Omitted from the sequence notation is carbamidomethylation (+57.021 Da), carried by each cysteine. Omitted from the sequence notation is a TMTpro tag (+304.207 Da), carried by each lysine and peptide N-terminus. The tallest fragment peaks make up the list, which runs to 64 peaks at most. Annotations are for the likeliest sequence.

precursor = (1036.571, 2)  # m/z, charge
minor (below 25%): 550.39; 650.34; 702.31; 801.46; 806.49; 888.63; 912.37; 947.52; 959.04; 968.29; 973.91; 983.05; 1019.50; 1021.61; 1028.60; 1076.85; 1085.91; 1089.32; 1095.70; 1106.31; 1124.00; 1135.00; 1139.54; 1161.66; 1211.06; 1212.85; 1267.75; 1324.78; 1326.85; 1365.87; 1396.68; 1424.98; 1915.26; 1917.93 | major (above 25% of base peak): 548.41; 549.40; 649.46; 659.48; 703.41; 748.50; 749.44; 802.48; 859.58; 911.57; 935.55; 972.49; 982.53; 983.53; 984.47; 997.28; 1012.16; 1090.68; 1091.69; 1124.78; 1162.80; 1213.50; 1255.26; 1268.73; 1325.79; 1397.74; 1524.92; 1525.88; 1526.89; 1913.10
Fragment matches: y2 (548.41), y7 (1090.68), y8 (1161.66), y9 (1324.78), b2 (550.39), b3 (649.46), b4 (748.50), b5 (911.57), b6 (982.53), b9 (1267.75), b10 (1396.68), b11 (1524.92), y3-NH3 (659.48), b7-H2O (1021.61), y2 iso1 (549.40), b5 iso1 (912.37)
Assignment: NMVVYAGVEEQPK
P(correct): 99%
Molecular formula: C80[13C]14H152N18[15N]4O27S; Share of listed intensity explained: 28%; Measured neutral mass: 2071.127 Da; Stretches of unproven order: N1-M2, G7-E9, P12-K13

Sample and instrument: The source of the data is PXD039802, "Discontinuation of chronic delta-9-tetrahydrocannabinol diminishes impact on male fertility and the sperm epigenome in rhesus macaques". Taxon: Macaca mulatta. Conditions of this sample: run type: fraction series; material: seminal fluid; mixed conditions: pre-THC, moderate THC, heavy THC and post-discontinuation samples plus pooled reference. Enzymatic digestion was performed using trypsin. Instrument of acquisition: Orbitrap Fusion. The fragment scans are low resolution (about ±0.5 m/z).